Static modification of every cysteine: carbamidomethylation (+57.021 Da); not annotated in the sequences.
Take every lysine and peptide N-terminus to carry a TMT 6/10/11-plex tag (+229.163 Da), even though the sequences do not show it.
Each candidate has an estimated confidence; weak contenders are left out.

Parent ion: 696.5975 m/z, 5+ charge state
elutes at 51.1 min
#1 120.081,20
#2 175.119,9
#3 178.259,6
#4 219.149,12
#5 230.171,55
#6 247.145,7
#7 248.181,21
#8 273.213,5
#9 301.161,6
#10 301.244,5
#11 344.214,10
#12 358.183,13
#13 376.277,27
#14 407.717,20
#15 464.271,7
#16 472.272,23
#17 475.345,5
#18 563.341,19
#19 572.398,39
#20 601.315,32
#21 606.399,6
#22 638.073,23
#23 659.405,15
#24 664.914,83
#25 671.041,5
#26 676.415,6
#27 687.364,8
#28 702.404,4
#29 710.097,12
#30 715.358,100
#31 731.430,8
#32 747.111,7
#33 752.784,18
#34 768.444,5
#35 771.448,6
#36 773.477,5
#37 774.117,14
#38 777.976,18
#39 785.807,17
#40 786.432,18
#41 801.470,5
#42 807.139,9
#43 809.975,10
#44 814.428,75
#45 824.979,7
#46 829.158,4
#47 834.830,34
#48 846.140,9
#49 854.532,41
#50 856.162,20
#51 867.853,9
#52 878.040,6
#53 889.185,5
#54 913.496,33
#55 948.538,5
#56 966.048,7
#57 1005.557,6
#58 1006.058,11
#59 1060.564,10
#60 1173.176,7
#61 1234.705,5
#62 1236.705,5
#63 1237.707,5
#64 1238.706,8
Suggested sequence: NQENVVFVQTDKPM[+15.9949]YKPGQPVK
Est. probability: 99%
Mods: oxidation on M14
Elemental formula: C146[13C]16H260N34[15N]4O43S
Precursor mass error: +1.3 ppm
Share of listed intensity explained: 59%
Bond coverage: 16 of 21
Observed mass: 3477.951 Da
Assignments: b4 at 715.358; b5 at 814.428; tag ion at 230.171; y6 at 854.532; y3 at 572.398; b6 at 913.496; b3 at 601.315; y1 at 376.277; b2 at 472.272; y16(3+) at 856.162; F immonium at 120.081; y10-CH4SO(2+) at 777.976; a5 at 786.432; y11(3+) at 659.405; y14(3+) at 774.117; int(VF-CO) at 219.149; y10(2+) at 809.975; b7 at 1060.564; b1 at 344.214; y15(3+) at 807.139; y13(3+) at 731.430; a4 at 687.364; int(VF) at 247.145; y7(2+) at 606.399; y17(3+) at 889.185; y2 at 475.345; int(QTDK) at 702.404

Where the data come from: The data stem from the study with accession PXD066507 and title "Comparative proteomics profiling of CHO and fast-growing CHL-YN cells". Sample organism: Cricetulus griseus. The protease used was trypsin. Spectra from Orbitrap Fusion Lumos, fragmentation method HCD.